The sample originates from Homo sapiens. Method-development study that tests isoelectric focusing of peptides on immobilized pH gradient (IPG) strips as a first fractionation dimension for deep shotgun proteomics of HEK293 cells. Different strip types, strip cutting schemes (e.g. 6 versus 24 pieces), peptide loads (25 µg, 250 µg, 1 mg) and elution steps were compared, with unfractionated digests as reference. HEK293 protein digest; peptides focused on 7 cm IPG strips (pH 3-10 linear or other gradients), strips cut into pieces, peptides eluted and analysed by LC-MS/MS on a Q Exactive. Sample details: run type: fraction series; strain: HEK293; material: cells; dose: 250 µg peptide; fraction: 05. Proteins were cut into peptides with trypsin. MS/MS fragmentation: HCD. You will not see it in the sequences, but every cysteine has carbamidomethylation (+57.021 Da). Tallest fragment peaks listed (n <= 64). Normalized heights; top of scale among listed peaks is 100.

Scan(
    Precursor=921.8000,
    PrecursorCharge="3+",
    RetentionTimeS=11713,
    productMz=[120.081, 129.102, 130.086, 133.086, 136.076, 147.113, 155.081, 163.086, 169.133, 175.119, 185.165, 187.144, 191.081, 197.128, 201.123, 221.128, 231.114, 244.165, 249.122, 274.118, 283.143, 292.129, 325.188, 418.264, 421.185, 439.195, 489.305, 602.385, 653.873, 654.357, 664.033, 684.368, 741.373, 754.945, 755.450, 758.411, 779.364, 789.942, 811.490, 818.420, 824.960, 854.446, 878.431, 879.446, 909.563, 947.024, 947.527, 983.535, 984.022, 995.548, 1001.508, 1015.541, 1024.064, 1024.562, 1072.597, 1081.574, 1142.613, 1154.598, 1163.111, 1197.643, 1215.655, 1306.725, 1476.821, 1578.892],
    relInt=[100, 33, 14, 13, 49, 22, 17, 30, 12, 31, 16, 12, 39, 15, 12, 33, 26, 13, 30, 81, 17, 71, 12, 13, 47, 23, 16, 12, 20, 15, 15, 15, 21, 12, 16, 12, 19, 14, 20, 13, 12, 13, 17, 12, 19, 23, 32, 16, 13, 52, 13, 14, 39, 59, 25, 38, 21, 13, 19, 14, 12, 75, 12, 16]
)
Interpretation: (carb)-FTFYDGPPFATGLPHYGHILAGTIK, 0.99
Modified residues: carbamylation on the N-terminus; Molecular formula: C133H187N31O34; Theoretical neutral mass: 2762.3857 Da; Cleavages seen: 16 of 24; Taxon: Homo sapiens; Observed mass: 2762.378 Da; Order not fixed by the main ion series: P8-F9, A10-T11, G12-L13, P14-H15, G17-I19, G22-I24
Fragment ions: 147.11 -> y(1), 418.26 -> y(4), 489.31 -> y(5), 602.39 -> y(6), 909.56 -> y(9), 1072.60 -> y(10), 1306.73 -> y(12), 653.87 -> y(12)^2+, 1476.82 -> y(14), 824.96 -> y(16)^2+, 947.02 -> y(18)^2+, 995.55 -> y(19)^2+, 1024.06 -> y(20)^2+, 1081.57 -> y(21)^2+, 1163.11 -> y(22)^2+, 191.08 -> b(1), 292.13 -> b(2), 439.20 -> b(3), 129.10 -> y(1)-18, 130.09 -> y(1)-17, 201.12 -> y(4)-17^2+, 1015.54 -> y(20)-17^2+, 1154.60 -> y(22)-17^2+, 274.12 -> b(2)-18, 421.19 -> b(3)-18, 163.09 -> a(1), 155.08 -> int GP, 221.13 -> int TF-28, 231.11 -> int TF-18, 249.12 -> int TF, 120.08 -> immonium F, 136.08 -> immonium Y, 947.53 -> y(18)^2+ 13C, 1024.56 -> y(20)^2+ 13C